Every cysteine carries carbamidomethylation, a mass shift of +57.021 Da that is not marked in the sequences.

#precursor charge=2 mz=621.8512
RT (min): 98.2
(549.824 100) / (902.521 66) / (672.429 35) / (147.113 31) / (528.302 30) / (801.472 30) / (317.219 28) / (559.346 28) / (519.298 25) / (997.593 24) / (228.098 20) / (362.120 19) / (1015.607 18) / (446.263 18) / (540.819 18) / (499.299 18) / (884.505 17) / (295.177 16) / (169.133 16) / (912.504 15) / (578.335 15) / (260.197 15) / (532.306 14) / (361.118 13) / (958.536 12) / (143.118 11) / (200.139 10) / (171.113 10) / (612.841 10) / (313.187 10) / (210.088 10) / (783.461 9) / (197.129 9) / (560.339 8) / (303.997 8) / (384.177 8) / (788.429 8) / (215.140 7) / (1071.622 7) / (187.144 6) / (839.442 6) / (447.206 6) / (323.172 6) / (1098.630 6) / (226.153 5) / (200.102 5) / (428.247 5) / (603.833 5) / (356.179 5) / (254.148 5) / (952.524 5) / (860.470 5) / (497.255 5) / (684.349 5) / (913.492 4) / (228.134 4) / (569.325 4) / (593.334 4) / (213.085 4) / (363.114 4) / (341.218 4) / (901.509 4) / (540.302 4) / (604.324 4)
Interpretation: GST[Dehydrated]LTEILEGLK (80%); or GS[Dehydrated]TLTEILEGLK (10%)
Too few site-determining ions to place the modification firmly.
Measured neutral mass: 1241.688 Da
Peak assignments (first sequence):
549.824 y10^2+
902.521 y8
672.429 y6
147.113 y1
801.472 y7
317.219 y3
559.346 y5
997.593 y9-H2O
228.098 b3
1015.607 y9
446.263 y4
540.819 y10-H2O^2+
499.299 y9-H2O^2+
884.505 y8-H2O
169.133 internal-T[Dehydrated]L-CO
260.197 y2
143.118 internal-GL-CO
171.113 internal-GL
612.841 p-H2O^2+
210.088 b3-H2O
783.461 y7-H2O
197.129 internal-T[Dehydrated]L
215.140 internal-LT
187.144 internal-LT-CO
323.172 b4-H2O
200.102 a3
428.247 y4-H2O
593.334 y11^2+

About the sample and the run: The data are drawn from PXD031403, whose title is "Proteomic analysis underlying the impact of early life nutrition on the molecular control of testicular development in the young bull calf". Species sampled: Bos taurus. Sample conditions: material: testes parenchyma. The enzyme used for digestion was trypsin. Spectra from Q Exactive, fragmentation method HCD.